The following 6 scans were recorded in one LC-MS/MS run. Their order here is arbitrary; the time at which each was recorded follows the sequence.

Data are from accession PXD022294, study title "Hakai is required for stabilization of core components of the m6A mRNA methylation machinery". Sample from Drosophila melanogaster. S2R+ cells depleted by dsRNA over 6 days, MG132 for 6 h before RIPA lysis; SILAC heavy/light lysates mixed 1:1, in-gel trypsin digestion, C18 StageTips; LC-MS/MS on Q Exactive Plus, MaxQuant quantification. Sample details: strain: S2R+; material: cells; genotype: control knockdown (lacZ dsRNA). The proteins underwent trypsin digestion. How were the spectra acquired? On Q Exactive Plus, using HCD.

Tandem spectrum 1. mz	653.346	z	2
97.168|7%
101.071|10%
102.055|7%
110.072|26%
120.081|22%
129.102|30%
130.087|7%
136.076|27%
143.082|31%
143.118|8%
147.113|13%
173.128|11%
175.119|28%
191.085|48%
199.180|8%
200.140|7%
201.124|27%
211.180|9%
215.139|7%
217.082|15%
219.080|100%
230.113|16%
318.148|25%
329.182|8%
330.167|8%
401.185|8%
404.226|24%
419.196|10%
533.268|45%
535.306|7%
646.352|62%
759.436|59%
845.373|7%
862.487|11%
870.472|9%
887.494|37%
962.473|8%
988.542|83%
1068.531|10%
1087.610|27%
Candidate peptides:
  SMVTQLLETQR (secure, 99%)
Identified fragments: 101.071 -> immonium Q, 102.055 -> immonium E, 173.128 -> int(VT-CO), 175.119 -> y1, 191.085 -> a2, 201.124 -> int(VT), 219.080 -> b2, 230.113 -> int(TQ), 318.148 -> b3, 329.182 -> int(VTQ), 401.185 -> b4-H2O, 404.226 -> y3, 419.196 -> b4, 533.268 -> y4, 535.306 -> y9-H2O 2+, 646.352 -> y5, 759.436 -> y6, 870.472 -> y7-NH3, 887.494 -> y7, 988.542 -> y8, 1087.610 -> y9
tR = 145.7 min

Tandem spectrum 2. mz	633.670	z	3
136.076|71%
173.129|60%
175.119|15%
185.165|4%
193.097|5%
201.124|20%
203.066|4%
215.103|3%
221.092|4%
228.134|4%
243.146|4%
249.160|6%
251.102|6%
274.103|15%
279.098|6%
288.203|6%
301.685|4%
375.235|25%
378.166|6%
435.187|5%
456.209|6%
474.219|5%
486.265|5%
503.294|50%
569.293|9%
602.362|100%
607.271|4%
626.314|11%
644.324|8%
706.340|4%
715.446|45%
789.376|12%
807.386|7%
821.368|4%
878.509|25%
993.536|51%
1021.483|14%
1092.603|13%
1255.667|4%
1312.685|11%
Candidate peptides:
  TVSDALGYVDYIVQSLR (secure, 99%)
Identified fragments: 136.076 -> immonium Y, 173.129 -> a2, 175.119 -> y1, 193.097 -> int(GY-CO), 201.124 -> b2, 203.066 -> int(SD), 215.103 -> int(VD), 221.092 -> int(GY), 228.134 -> int(VQ), 243.146 -> y4-H2O 2+, 251.102 -> int(DY-CO), 274.103 -> int(SDA), 279.098 -> int(DY), 288.203 -> y2, 301.685 -> y5 2+, 375.235 -> y3, 378.166 -> int(YVD), 435.187 -> int(GYVD), 456.209 -> b5-H2O, 474.219 -> b5, 486.265 -> y4-NH3, 503.294 -> y4, 569.293 -> b6-H2O, 602.362 -> y5, 626.314 -> b7-H2O, 644.324 -> b7, 715.446 -> y6, 789.376 -> b8-H2O, 807.386 -> b8, 878.509 -> y7, 993.536 -> y8, 1021.483 -> b10, 1092.603 -> y9, 1255.667 -> y10, 1312.685 -> y11
tR = 216.7 min

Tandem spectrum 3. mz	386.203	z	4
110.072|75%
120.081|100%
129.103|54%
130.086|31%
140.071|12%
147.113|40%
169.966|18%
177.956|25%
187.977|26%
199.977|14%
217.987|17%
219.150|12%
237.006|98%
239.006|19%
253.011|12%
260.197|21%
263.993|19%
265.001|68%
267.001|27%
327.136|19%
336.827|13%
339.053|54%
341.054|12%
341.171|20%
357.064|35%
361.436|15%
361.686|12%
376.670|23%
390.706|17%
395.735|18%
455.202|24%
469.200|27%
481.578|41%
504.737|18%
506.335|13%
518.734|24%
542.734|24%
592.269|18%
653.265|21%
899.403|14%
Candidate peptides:
  VHRDEDFHFVLK (secure, 99%)
Identified fragments: 110.072 -> immonium H, 120.081 -> immonium F, 129.103 -> y1-H2O, 130.086 -> y1-NH3, 147.113 -> y1, 260.197 -> y2, 361.436 -> y11 4+, 361.686 -> y11 4+ 13C, 376.670 -> b6 2+, 395.735 -> y6 2+, 481.578 -> y11 3+, 506.335 -> y4, 518.734 -> b8 2+, 592.269 -> b9 2+, 899.403 -> b7
tR = 95.8 min

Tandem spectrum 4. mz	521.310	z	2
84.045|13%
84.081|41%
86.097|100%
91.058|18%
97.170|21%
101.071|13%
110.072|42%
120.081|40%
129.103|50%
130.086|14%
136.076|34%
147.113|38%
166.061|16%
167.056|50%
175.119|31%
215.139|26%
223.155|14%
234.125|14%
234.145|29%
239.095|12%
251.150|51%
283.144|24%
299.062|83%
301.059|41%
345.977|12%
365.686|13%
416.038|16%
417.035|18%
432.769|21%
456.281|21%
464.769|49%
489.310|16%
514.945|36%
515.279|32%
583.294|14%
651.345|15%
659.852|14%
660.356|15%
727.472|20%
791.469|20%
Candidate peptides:
  LHM(+15.99)LLAISK (secure, 99%)
Identified fragments: 84.081 -> immonium K-NH3, 86.097 -> immonium L/I, 110.072 -> immonium H, 129.103 -> y1-H2O, 130.086 -> y1-NH3, 147.113 -> y1, 223.155 -> a2, 234.145 -> y2, 251.150 -> b2, 432.769 -> y8-CH4SO 2+, 464.769 -> y8 2+, 489.310 -> parent-CH4SO 2+, 727.472 -> y7-CH4SO, 791.469 -> y7
tR = 87.5 min

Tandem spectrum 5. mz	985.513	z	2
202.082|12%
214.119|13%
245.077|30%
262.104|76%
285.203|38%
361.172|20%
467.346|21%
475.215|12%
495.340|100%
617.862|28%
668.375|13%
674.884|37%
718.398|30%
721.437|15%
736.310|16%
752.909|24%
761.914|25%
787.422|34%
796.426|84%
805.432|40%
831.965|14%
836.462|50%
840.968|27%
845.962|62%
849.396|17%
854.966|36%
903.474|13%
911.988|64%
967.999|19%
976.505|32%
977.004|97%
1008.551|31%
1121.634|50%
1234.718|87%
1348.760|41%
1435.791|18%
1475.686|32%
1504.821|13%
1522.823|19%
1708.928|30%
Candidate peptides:
  RKPIPEDTALLNSSSVNE (secure, 99%)
Identified fragments: 202.082 -> int(NS), 214.119 -> int(VN), 245.077 -> y2-NH3, 262.104 -> y2, 285.203 -> b2, 361.172 -> y3, 467.346 -> a4, 495.340 -> b4, 617.862 -> b11 2+, 674.884 -> b12 2+, 718.398 -> b13 2+, 721.437 -> b6, 736.310 -> y7, 752.909 -> b14-H2O 2+, 761.914 -> b14 2+, 796.426 -> b15-H2O 2+, 805.432 -> b15 2+, 836.462 -> b7, 845.962 -> b16-H2O 2+, 849.396 -> y8, 854.966 -> b16 2+, 903.474 -> b17-NH3 2+, 911.988 -> b17 2+, 976.505 -> parent-H2O 2+, 977.004 -> parent-NH3 2+, 1008.551 -> b9, 1121.634 -> b10, 1234.718 -> b11, 1348.760 -> b12, 1435.791 -> b13, 1475.686 -> y14, 1504.821 -> b14-H2O, 1522.823 -> b14, 1708.928 -> b16
tR = 104.4 min

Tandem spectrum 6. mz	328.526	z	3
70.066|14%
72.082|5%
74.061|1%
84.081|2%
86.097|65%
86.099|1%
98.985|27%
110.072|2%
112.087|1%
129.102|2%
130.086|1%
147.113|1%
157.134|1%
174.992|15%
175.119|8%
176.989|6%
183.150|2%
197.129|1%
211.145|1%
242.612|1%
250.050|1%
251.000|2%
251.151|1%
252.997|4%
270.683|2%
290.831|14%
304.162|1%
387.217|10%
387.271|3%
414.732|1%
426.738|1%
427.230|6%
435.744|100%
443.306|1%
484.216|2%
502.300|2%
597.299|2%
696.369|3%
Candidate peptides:
  LPDRDIVR (secure, 98%)
Identified fragments: 70.066 -> immonium P, 72.082 -> immonium V, 86.097 -> immonium L/I, 112.087 -> immonium R-NH3, 175.119 -> y1, 183.150 -> a2, 211.145 -> b2, 290.831 -> y7 3+, 387.217 -> y6 2+, 387.271 -> y3, 426.738 -> y7-H2O 2+, 427.230 -> y7-NH3 2+, 435.744 -> y7 2+, 484.216 -> int(PDRD), 502.300 -> y4, 597.299 -> b5, 696.369 -> int(PDRDIV)
tR = 57.4 min